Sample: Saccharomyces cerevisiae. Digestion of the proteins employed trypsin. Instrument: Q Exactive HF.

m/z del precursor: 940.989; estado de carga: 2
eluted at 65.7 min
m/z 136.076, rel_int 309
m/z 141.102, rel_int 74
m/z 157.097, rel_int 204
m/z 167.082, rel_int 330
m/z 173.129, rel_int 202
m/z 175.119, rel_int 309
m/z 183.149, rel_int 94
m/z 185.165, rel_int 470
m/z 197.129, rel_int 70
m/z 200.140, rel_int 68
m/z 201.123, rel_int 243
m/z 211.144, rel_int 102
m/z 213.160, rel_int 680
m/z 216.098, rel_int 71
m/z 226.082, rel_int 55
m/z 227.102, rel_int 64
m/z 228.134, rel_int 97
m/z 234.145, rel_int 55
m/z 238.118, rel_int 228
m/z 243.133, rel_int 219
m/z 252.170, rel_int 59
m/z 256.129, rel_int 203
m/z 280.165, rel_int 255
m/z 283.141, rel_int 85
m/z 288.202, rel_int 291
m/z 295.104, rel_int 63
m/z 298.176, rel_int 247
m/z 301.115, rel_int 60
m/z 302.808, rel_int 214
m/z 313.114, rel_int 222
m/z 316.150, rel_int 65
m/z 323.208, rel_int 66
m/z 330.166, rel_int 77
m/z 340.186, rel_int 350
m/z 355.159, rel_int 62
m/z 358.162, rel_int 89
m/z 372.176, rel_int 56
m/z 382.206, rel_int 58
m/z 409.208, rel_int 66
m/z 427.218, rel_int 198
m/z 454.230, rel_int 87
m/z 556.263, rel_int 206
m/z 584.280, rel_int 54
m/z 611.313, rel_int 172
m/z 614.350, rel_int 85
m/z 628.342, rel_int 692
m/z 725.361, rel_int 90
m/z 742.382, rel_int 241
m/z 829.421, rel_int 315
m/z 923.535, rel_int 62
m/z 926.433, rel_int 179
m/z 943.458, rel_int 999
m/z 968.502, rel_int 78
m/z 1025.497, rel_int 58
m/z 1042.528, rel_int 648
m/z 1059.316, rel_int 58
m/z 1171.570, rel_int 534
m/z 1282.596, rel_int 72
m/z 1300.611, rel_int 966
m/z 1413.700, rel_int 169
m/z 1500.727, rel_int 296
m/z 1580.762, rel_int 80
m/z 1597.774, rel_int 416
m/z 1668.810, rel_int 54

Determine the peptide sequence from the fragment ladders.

The 2+ precursor ion, m/z 940.989, has neutral mass 1879.963 Da.

Reading from the C-terminal end, the y series starts at water plus a proton (19.018):
y1 175.119: +156.101 = R
y2 288.202: +113.083 = L/I
y(n) 628.342: +340.140 = a stretch of undetermined residues
y(n) 742.382: +114.040 = N
y(n) 829.421: +87.039 = S
y(n) 943.458: +114.037 = N
y(n) 1042.528: +99.070 = V
y(n) 1171.570: +129.042 = E
y(n) 1300.611: +129.041 = E
y(n) 1413.700: +113.089 = L/I
y(n) 1500.727: +87.027 = S
y(n) 1597.774: +97.047 = P
y(n) 1668.810: +71.036 = A
The whole peptide (MH+) lies 212.16 above the last y ion, matching a gap that could be L/I + V

Putting the steps together: <gap 212.16>APSLEEVNSN<gap 340.140>LR. This is not a full sequence. L = Leu or Ile.

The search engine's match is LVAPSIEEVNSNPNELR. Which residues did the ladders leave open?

212.16 = LV (calculated 212.152)
340.140 = PNE (calculated 340.138)
Its calculated mass is 1879.964 Da, and the precursor gives 1879.963.

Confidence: very strong, 99%
Peak annotations:
  173.129 int SI-CO
  175.119 y1
  185.165 a2
  201.123 int SI
  213.160 b2
  238.118 int APS-H2O
  243.133 int IE
  256.129 int APS
  280.165 int PSI-H2O
  288.202 y2
  298.176 int PSI
  330.166 int SIE
  358.162 int EEV
  372.176 int IEE
  427.218 int PSIE
  454.230 int PNEL
  556.263 int PSIEE
  611.313 y5-NH3
  628.342 y5
  725.361 y6-NH3
  742.382 y6
  829.421 y7
  926.433 y8-NH3
  943.458 y8
  1025.497 y9-NH3
  1042.528 y9
  1171.570 y10
  1282.596 y11-H2O
  1300.611 y11
  1413.700 y12
  1500.727 y13
  1580.762 y14-NH3
  1597.774 y14
  1668.810 y15